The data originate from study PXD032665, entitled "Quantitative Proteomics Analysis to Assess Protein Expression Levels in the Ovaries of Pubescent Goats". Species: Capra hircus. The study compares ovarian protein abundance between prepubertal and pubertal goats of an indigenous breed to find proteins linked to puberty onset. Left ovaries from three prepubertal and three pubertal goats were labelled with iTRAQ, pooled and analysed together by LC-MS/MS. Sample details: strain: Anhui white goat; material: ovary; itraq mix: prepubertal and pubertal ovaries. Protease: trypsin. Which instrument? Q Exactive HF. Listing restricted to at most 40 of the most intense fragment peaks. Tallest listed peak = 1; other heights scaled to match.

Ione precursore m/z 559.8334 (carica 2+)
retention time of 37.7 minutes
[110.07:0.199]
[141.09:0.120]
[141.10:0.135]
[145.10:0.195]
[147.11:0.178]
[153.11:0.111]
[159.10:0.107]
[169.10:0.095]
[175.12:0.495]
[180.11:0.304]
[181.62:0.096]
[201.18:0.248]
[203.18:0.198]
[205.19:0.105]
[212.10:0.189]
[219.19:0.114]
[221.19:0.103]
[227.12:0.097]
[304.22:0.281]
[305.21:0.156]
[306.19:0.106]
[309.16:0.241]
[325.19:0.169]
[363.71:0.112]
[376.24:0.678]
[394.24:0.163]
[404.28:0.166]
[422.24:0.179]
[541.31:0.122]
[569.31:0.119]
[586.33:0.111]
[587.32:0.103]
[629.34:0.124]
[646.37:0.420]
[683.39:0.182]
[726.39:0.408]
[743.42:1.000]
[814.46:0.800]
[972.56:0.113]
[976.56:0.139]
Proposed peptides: {"(+304.21)-APPNLFR": "80%"}
Measured neutral mass: 1117.652 Da
Labelled peaks: 175.12 = y1; 309.16 = int PPN; 325.19 = int PNL; 363.71 = y6-NH3(2+); 376.24 = b1; 422.24 = int PPNL; 569.31 = int PPNLF; 629.34 = y5-NH3; 646.37 = y5; 726.39 = y6-NH3; 743.42 = y6